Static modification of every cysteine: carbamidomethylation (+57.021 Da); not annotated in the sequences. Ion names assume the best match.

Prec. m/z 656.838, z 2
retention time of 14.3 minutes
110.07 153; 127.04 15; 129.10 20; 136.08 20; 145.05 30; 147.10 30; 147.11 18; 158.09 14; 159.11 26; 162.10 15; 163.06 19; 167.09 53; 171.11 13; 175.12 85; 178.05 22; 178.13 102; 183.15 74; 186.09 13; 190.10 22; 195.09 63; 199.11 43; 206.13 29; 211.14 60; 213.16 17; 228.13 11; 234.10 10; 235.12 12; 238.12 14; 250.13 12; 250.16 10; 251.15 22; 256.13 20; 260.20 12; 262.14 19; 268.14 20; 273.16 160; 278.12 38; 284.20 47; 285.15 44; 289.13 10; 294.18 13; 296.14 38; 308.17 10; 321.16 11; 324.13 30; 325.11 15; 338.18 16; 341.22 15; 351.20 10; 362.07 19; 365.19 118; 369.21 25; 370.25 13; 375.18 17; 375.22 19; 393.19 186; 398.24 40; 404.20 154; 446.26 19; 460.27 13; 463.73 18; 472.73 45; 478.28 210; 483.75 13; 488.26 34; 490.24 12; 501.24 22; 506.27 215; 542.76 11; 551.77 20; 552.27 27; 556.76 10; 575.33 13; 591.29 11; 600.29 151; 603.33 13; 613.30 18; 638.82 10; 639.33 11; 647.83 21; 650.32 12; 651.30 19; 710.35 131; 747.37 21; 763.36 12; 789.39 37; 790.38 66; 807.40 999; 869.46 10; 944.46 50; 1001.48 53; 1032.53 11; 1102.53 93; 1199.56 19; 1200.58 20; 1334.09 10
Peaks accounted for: immonium H (110.07), immonium Y (136.08), y1-17 (158.09), GH-28 internal (167.09), PT-28 internal (171.11), y1 (175.12), a2 (183.15), GH internal (195.09), PT internal (199.11), b2 (211.14), HP internal (235.12), PTG-18 internal (238.12), PTG internal (256.13), TGH-18 internal (278.12), a3 (284.20), b3-18 (294.18), TGH internal (296.14), y2-17 (321.16), y2 (338.18), a4 (341.22), b4-18 (351.20), b4 (369.21), PTGH internal (393.19), y7^2+ (404.20), y8-18^2+ (463.73), y8^2+ (472.73), a5 (478.28), b5-18 (488.26), PTGHP internal (490.24), y9^2+ (501.24), b5 (506.27), y10-18^2+ (542.76), y10^2+ (551.77), y10^2+ 13C (552.27), a6 (575.33), y11-18^2+ (591.29), y11^2+ (600.29), b6 (603.33), y5 (613.30), precursor-18^2+ (647.83), y6 (710.35), y7-18 (789.39), y7-17 (790.38), y7 (807.40), y8 (944.46), y9 (1001.48), y10 (1102.53)
Best candidate: LPTGHPPSSTYR (prob. 0.99)
Theoretical neutral mass: 1311.6571 Da
Intensity explained: 74%
Backbone bonds with an ion: 9 of 11
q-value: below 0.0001

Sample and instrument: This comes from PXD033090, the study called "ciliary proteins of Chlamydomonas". The sample was taken from Chlamydomonas reinhardtii. Sample details: strain: 21gr (CC-1690, mt+); genotype: wild type; material: cilia. Peptides were generated by digestion with trypsin. Instrument: Q Exactive HF (fragmentation by HCD).